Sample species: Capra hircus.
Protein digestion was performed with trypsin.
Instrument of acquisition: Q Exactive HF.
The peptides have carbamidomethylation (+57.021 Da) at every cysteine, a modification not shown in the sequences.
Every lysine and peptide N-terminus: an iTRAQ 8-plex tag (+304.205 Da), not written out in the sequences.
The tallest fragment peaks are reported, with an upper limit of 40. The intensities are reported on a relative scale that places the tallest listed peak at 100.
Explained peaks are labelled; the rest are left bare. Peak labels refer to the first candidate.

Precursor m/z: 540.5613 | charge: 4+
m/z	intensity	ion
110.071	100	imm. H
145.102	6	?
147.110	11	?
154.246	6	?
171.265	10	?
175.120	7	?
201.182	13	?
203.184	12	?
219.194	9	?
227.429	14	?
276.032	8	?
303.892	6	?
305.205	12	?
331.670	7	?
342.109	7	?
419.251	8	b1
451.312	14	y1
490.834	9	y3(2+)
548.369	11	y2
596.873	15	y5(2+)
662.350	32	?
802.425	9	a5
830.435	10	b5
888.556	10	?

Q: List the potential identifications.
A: NQDPAHPDKPK [0.99]

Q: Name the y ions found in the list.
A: y1, y2, y3 and y5.